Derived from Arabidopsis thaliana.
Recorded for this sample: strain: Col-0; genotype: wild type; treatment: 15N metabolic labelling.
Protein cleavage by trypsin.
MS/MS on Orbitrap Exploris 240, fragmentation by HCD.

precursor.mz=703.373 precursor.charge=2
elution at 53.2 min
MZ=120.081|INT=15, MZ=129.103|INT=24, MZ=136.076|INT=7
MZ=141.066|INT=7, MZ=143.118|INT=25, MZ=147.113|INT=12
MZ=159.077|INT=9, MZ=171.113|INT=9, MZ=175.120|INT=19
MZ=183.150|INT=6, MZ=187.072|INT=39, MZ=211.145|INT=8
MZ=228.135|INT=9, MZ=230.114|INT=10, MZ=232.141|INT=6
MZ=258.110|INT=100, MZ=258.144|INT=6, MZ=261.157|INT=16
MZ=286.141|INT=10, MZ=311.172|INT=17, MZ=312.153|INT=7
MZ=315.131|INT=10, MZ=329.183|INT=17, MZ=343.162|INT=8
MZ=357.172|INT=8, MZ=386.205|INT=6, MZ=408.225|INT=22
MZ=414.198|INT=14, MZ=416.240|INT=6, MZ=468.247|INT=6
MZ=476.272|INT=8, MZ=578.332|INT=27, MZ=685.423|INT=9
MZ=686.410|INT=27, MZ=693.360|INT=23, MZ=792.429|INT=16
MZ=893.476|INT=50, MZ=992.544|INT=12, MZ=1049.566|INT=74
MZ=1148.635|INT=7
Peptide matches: {"ADAVGVTVDGLFNK": "confident"}
PTMs: none; Elemental formula: C62H100N16O21; Order not fixed by the main ion series: A1-D2, G10-L11
What each peak is:
MZ=120.081|INT=15 imm(F), MZ=129.103|INT=24 y1-H2O, MZ=136.076|INT=7 none
MZ=141.066|INT=7 none, MZ=143.118|INT=25 AV-CO internal, MZ=147.113|INT=12 y1
MZ=159.077|INT=9 a2, MZ=171.113|INT=9 AV internal, MZ=175.120|INT=19 none
MZ=183.150|INT=6 none, MZ=187.072|INT=39 b2, MZ=211.145|INT=8 none
MZ=228.135|INT=9 AVG internal, MZ=230.114|INT=10 a3, MZ=232.141|INT=6 none
MZ=258.110|INT=100 b3, MZ=258.144|INT=6 GVT internal, MZ=261.157|INT=16 y2
MZ=286.141|INT=10 DAV internal, MZ=311.172|INT=17 none, MZ=312.153|INT=7 none
MZ=315.131|INT=10 none, MZ=329.183|INT=17 none, MZ=343.162|INT=8 DAVG internal
MZ=357.172|INT=8 none, MZ=386.205|INT=6 a5, MZ=408.225|INT=22 y3
MZ=414.198|INT=14 b5, MZ=416.240|INT=6 none, MZ=468.247|INT=6 none
MZ=476.272|INT=8 none, MZ=578.332|INT=27 y5, MZ=685.423|INT=9 none
MZ=686.410|INT=27 none, MZ=693.360|INT=23 y6, MZ=792.429|INT=16 y7
MZ=893.476|INT=50 y8, MZ=992.544|INT=12 y9, MZ=1049.566|INT=74 y10
MZ=1148.635|INT=7 y11